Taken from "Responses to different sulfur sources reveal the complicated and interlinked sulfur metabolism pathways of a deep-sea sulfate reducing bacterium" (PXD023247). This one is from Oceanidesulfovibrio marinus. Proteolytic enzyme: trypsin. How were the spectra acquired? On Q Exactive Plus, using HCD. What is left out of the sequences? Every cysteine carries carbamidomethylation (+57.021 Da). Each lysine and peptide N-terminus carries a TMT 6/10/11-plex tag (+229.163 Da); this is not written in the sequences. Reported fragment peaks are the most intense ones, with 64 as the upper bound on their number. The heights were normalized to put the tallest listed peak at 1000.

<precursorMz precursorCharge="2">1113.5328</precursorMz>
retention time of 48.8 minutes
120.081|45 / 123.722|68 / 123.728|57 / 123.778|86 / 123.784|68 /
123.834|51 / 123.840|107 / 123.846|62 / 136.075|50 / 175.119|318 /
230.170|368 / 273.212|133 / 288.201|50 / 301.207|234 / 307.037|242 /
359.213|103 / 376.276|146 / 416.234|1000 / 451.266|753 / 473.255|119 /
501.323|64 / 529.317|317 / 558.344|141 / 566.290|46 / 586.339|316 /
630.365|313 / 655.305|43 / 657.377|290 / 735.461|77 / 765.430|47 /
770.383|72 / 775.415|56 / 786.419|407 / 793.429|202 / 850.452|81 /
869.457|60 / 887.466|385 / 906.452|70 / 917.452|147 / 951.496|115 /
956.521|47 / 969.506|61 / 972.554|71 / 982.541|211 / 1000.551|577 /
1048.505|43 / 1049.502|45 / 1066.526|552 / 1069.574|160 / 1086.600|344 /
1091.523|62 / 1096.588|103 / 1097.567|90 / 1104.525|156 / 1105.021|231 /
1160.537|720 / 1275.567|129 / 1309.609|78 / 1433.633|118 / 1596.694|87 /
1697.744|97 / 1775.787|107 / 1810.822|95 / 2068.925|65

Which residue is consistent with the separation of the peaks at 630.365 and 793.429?
A difference of 163.064 is observed; it matches tyrosine (Y), residue mass 163.063.

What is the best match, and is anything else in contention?
ADITYGTN(deam)NEFGFDYLR - 99%

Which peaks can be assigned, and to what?
416.234 [b2+] | 451.266 [y3+] | 1160.537 [y9+] | 1066.526 [b8+] | 230.170 [tag ion] | 175.119 [y1+] | 529.317 [b3+] | 630.365 [b4+] | 301.207 [b1+] | 1105.021 [precursor-NH3++] | 793.429 [b5+] | 1104.525 [precursor-H2O++] | 917.452 [y7+] | 273.212 [a1+] | 1275.567 [y10+] | 1433.633 [y12+] | 951.496 [b7+] | 1775.787 [b14+] | 1697.744 [y14+] | 1810.822 [y15+] | 1596.694 [y13+] | 850.452 [b6+] | 1309.609 [b10+] | 770.383 [y6+] | 501.323 [a3+] | 775.415 [b5-H2O+] | 288.201 [y2+] | 136.075 [imm. Y] | 765.430 [a5+] | 566.290 [y4+] | 120.081 [imm. F] | 1049.502 [b8-NH3+] | 1048.505 [b8-H2O+]